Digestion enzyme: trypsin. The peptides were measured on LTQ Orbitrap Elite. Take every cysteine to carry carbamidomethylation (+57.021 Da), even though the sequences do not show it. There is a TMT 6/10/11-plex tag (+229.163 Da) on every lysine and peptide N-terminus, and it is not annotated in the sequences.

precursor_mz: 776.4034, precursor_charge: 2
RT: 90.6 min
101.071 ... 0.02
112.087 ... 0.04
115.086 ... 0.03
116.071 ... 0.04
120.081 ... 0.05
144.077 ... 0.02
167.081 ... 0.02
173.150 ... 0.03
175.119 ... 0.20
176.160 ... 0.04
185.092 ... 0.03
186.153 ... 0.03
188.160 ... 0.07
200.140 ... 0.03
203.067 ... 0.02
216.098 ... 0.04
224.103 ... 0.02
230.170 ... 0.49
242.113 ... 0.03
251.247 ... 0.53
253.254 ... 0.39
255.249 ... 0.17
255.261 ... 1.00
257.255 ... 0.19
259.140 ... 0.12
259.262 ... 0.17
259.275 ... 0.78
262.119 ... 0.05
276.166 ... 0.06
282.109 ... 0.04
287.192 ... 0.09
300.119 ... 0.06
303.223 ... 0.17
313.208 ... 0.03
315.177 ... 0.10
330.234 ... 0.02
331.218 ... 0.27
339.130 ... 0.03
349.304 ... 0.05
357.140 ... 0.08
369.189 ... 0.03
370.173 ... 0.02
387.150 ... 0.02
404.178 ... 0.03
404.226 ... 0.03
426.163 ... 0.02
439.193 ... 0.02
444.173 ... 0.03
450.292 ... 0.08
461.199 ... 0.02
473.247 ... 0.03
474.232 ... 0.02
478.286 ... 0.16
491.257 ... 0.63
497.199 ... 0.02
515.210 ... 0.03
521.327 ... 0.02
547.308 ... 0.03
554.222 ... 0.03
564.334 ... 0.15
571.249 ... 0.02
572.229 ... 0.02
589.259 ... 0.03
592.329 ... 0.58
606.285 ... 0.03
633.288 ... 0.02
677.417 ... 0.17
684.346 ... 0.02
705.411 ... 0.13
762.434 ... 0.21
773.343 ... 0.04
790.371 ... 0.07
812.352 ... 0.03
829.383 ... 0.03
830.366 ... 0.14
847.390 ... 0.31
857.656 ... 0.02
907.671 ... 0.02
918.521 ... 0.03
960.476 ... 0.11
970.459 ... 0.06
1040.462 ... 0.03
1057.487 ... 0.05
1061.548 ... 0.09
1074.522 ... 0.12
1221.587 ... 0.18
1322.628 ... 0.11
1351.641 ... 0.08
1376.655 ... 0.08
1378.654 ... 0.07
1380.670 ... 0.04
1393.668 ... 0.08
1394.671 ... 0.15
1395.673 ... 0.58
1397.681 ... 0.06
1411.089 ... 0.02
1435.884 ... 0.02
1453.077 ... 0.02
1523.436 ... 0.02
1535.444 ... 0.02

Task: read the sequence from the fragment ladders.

Precursor: m/z 776.4034; charge: 2+; neutral mass: 1550.792 Da.

Reading from the C-terminal end, the y series starts at water plus a proton (19.018):
y1 175.119: +156.101 = R
y2 276.166: +101.047 = T
y3 404.226: +128.060 = Q
y4 491.257: +87.031 = S
y5 606.285: +115.028 = D
y7 790.371: +184.086 = a gap, perhaps P + S
y8 847.390: +57.019 = G
y9 960.476: +113.086 = L/I
y10 1074.522: +114.046 = N
y11 1221.587: +147.065 = F
Last y ion to MH+: 330.21 = T with the terminal +229.16

b ladder (N-terminus first), start = proton (1.007):
b1 331.218: +330.211 = T with the terminal +229.16
b2 478.286: +147.068 = F
b3 592.329: +114.043 = N
b4 705.411: +113.082 = L/I
b5 762.434: +57.023 = G
b? 1061.548: +299.114 = a stretch of undetermined residues

Putting the steps together: TFNLG{184.086}DSQTR. This is not a full sequence. Read L as L or I.

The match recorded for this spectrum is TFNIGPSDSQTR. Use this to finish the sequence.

- PS: calculated 184.085, observed 184.086
Calculated mass 1550.789 Da; observed 1550.792 Da.

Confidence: 99%
What each peak is:
175.12 → y1
276.17 → y2
404.23 → y3
491.26 → y4
606.29 → y5
790.37 → y7
847.39 → y8
960.48 → y9
1074.52 → y10
1221.59 → y11
331.22 → b1
478.29 → b2
592.33 → b3
705.41 → b4
762.43 → b5
1061.55 → b8
259.14 → y2-17
473.25 → y4-18
474.23 → y4-17
589.26 → y5-17
773.34 → y7-17
829.38 → y8-18
830.37 → y8-17
1057.49 → y10-17
303.22 → a1
450.29 → a2
564.33 → a3
677.42 → a4
224.10 → internal GPS-18
242.11 → internal GPS
282.11 → internal PSD-18
300.12 → internal PSD
357.14 → internal GPSD
387.15 → internal PSDS
515.21 → internal PSDSQ
101.07 → imm. Q
112.09 → imm. R-17
120.08 → imm. F
230.17 → tag ion